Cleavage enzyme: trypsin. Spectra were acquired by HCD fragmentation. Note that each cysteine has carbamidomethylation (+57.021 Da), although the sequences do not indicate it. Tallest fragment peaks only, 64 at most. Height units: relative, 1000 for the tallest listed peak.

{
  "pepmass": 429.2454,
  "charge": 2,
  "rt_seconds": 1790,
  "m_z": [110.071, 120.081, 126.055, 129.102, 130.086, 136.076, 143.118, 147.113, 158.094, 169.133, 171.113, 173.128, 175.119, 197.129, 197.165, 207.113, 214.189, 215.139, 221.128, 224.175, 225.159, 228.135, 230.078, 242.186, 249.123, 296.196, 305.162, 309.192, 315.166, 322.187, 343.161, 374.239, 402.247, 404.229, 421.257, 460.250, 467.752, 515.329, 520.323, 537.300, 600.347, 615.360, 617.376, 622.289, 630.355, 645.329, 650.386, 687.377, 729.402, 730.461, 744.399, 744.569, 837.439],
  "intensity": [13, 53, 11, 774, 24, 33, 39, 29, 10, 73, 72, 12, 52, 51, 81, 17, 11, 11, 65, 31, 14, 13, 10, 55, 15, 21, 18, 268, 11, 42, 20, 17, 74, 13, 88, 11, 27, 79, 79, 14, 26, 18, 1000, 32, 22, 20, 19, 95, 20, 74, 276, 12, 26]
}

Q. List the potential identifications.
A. LGGDLGARV, near certain, 99%

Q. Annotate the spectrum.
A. a2 = 143.118, b2 = 171.113, b3 = 228.135, a4 = 315.166, b4 = 343.161, y4 = 402.247, y5 = 515.329, y6 = 630.355, y7 = 687.377, y8 = 744.399

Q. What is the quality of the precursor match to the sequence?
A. Error -0.5 ppm vs. calculated m/z 429.2456.

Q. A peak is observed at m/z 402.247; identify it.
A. m/z 402.247 = y4; the last 4 residues (GARV), charge 1+.

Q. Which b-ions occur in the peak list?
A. b2, b3 and b4.